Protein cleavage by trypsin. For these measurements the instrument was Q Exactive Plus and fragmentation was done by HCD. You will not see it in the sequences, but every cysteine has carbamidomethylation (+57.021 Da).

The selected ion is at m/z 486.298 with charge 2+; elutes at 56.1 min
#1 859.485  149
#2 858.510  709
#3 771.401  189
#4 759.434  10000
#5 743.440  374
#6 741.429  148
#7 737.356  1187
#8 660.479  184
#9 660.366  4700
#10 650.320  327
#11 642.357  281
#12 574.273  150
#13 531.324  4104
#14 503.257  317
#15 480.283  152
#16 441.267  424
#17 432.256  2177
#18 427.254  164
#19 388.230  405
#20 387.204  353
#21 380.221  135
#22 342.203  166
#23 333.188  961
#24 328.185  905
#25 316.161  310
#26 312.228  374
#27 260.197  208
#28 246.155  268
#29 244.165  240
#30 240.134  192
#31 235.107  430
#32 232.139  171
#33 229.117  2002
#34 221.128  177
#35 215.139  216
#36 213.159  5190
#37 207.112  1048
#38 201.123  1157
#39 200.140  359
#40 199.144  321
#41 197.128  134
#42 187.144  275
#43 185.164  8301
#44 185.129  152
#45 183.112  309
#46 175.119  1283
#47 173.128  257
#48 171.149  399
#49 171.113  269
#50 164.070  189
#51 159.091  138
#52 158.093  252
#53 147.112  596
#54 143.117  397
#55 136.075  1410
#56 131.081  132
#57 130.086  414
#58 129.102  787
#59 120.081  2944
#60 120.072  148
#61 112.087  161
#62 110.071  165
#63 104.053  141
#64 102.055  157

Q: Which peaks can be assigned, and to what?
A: 175.12 y(1); 246.16 y(2); 333.19 y(3); 432.26 y(4); 531.32 y(5); 660.37 y(6); 759.43 y(7); 380.22 y(7) 2+; 858.51 y(8); 213.16 b(2); 312.23 b(3); 441.27 b(4); 158.09 y(1)-NH3; 316.16 y(3)-NH3; 642.36 y(6)-H2O; 741.43 y(7)-H2O; 185.16 a(2); 171.15 internal VV-CO; 199.14 internal VV; 201.12 internal VE-CO; 229.12 internal VE; 328.19 internal VVE; 427.25 internal VVEV; 102.06 Imm-E; 112.09 Imm-R-NH3

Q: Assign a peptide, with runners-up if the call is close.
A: LVVEVVSAR
Chance of being right: 0.99